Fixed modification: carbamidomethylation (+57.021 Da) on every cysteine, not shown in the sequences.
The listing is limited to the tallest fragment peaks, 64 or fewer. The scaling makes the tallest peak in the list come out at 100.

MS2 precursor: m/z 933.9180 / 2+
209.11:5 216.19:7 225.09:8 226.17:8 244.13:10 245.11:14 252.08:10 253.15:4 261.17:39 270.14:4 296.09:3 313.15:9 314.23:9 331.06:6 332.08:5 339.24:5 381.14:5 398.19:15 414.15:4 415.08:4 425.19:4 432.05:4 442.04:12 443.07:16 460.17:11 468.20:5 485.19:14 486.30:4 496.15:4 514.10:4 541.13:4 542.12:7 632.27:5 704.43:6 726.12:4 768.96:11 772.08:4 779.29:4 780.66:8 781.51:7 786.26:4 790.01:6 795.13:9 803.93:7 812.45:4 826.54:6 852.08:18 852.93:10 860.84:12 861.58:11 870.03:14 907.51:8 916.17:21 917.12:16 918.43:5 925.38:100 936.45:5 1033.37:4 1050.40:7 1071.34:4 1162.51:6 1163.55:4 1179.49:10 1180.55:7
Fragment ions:
216.19,b2
244.13,y2-17
261.17,y2
313.15,b3-18
331.06,b3
381.14,y3-17
398.19,y3
432.05,a4
442.04,b4-18
443.07,b4-17
460.17,b4
485.19,y4
486.30,y4 M+1
541.13,b5-18
542.12,b5-17
632.27,y5
704.43,y11^2+
768.96,y12^2+
779.29,y6
826.54,y13^2+
860.84,b14^2+ or y14-18^2+
870.03,y14^2+
918.43,y7-17
925.38,precursor-18^2+
1033.37,y8-17
1050.40,y8
1071.34,b9-17
1162.51,y9-17
1163.55,y9-17 M+1
1179.49,y9
1180.55,y9 M+1
Top candidate: QSDEVEEDRFFSHNK
Match probability: 99%
PTMs: none
Molecular formula: C79H115N23O30
Calculated mass: 1865.8180 Da
Precursor mass error: +1.8 ppm
Matched intensity: 60%
Order taken from the database: V5-E6, D8-R9, N14-K15

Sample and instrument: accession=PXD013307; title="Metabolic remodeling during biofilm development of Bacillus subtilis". Derived from Bacillus subtilis subsp. subtilis NCIB 3610 = ATCC 6051 = DSM 10. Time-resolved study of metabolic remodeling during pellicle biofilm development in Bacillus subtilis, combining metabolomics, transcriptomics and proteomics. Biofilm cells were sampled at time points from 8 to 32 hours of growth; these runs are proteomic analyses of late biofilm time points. Sample details: strain: NCIB 3610; material: pellicle biofilm cells; time: 28 h. The protease here was trypsin. Fragmentation was done with HCD. Expect fragment mass errors of up to 0.5 m/z.